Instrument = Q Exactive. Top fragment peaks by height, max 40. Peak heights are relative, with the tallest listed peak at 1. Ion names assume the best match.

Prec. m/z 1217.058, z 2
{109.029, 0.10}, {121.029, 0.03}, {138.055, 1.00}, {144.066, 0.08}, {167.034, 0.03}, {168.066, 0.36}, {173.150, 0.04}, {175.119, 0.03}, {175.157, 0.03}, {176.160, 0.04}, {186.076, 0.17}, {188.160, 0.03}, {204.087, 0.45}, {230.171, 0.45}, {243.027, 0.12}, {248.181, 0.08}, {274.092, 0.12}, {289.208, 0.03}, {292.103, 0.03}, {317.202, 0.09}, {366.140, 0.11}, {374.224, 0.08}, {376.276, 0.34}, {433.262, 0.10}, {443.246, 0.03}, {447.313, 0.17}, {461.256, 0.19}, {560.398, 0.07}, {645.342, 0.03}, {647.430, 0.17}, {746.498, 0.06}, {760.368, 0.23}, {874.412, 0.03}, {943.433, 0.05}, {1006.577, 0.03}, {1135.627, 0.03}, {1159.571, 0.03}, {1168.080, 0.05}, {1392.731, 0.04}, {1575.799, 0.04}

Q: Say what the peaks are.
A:
376.276 y(1) +K(+229.16)
447.313 y(2) +A
560.398 y(3) +L
647.430 y(4) +S
746.498 y(5) +V
1006.577 y(7) +ME
1135.627 y(8) +E
1392.731 y(11) +GAE
317.202 b(1) +(+229.16)-S
374.224 b(2) +G
461.256 b(3) +S
645.342 b(5) +PS
760.368 b(6) +D
874.412 b(7) +N
1575.799 y(13)-H3PO4
443.246 b(3)-H2O
943.433 b(8)-H3PO4
289.208 a(1)
433.262 a(3)
1168.080 parent-H3PO4^2+
230.171 intact tag

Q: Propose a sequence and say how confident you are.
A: (+229.16)-SGSPSDNS(+79.97)GAEEMEVSLAK(+229.16)
Confidence: probable, 90%

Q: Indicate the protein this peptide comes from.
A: RAC-alpha serine/threonine-protein kinase (AKT1, P31749), residues 122 to 140.

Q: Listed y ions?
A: y1, y2, y3, y4, y5, y7, y8 and y11.

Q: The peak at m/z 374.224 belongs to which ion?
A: The signal at m/z 374.224 is annotated b(2): the first 2 residues (SG), charge 1+.